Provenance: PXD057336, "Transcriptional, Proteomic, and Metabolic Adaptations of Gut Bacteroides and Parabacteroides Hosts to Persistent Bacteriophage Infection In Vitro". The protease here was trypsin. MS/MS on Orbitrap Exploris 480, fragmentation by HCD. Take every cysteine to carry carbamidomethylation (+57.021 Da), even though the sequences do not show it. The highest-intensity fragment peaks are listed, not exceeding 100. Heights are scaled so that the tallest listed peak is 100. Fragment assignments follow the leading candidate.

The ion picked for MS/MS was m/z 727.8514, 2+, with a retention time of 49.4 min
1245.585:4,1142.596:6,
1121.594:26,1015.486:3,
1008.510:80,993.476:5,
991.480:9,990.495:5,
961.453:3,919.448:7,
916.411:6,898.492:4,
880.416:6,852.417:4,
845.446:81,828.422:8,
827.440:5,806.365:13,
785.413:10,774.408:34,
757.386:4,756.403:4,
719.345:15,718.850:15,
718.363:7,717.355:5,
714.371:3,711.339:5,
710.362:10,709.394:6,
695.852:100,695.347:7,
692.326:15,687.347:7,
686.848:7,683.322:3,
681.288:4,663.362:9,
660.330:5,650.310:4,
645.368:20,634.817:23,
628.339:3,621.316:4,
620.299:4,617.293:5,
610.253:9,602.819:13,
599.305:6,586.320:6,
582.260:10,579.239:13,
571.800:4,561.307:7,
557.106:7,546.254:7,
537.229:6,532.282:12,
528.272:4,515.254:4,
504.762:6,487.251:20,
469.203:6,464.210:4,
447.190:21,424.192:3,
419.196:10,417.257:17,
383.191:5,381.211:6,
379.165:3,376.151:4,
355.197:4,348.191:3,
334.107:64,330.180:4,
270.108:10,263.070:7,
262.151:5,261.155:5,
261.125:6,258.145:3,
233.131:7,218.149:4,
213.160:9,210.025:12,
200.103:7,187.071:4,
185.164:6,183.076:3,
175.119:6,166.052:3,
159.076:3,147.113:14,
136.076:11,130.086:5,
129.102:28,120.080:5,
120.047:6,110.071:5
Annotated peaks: 129.10 = y1-H2O, 130.09 = y1-NH3, 136.08 = imm. Y, 147.11 = y1, 159.08 = a2, 187.07 = b2, 233.13 = int. M[+15.9949]L-CO, 261.13 = int. M[+15.9949]L, 261.16 = y2, 263.07 = int. DM[+15.9949], 270.11 = b3-CH4SO, 334.11 = b3, 348.19 = int. LYA, 376.15 = int. DM[+15.9949]L, 383.19 = b4-CH4SO, 417.26 = y3, 419.20 = a4, 424.19 = int. M[+15.9949]LY, 447.19 = b4, 504.76 = y8 2+, 515.25 = y4-NH3, 532.28 = y4, 546.25 = b5-CH4SO, 582.26 = a5, 602.82 = y10-CH4SO 2+, 610.25 = b5, 617.29 = b6-CH4SO, 628.34 = y5-NH3, 634.82 = y10 2+, 645.37 = y5, 660.33 = y11-CH4SO 2+, 681.29 = b6, 683.32 = y11-H2O 2+, 692.33 = y11 2+, 695.85 = prec-CH4SO 2+, 718.85 = prec-H2O 2+, 756.40 = y6-H2O, 757.39 = y6-NH3, 774.41 = y6, 827.44 = y7-H2O, 828.42 = y7-NH3, 845.45 = y7, 990.50 = y8-H2O, 991.48 = y8-NH3, 1008.51 = y8, 1121.59 = y9
Match: ADM[+15.9949]LYAEIDRNK
Estimated confidence: confident
Mods: oxidation on M3
Error: +0.8 ppm
Intensity explained: 69%
Bond coverage: 11 of 11
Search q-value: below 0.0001
Residues whose order the peaks leave open: none